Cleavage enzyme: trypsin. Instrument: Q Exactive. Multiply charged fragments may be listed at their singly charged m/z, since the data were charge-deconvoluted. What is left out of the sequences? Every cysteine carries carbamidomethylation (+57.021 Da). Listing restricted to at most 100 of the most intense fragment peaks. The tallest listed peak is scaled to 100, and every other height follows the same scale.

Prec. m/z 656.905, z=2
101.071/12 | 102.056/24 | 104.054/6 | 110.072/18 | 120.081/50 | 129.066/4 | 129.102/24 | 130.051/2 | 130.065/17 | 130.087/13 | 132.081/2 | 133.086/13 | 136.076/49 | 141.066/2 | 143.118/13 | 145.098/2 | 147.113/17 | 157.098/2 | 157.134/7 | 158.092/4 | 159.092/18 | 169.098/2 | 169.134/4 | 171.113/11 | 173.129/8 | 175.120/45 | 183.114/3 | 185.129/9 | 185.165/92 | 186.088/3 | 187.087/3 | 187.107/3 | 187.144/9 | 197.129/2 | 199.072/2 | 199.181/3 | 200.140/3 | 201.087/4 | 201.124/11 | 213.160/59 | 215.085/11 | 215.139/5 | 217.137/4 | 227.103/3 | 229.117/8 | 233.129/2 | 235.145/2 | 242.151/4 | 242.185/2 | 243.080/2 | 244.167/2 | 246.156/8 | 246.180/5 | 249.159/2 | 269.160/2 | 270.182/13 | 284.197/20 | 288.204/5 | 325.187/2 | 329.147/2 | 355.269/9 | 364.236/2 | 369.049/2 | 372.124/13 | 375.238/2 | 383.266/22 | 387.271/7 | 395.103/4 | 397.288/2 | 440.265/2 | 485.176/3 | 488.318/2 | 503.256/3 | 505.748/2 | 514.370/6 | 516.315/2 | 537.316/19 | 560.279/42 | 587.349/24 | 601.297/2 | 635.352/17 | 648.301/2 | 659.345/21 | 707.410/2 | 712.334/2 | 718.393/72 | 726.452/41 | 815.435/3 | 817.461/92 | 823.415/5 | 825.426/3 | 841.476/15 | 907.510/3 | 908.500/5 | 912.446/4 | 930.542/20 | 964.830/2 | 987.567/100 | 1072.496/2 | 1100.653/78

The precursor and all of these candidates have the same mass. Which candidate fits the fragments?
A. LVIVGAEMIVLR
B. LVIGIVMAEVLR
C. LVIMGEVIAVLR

Option B.

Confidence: firm
Fragment matches:
102.06,imm. E
104.05,imm. M
143.12,IG-CO internal
158.09,y1-NH3
171.11,IG internal
175.12,y1
185.17,a2
201.09,AE internal
201.12,EV-CO internal
213.16,b2
229.12,EV internal
270.18,VIG internal
284.20,IGI internal
288.20,y2
355.27,a4
383.27,b4
387.27,y3
516.32,y4
587.35,y5
718.39,y6
817.46,y7
930.54,y8
987.57,y9
1100.65,y10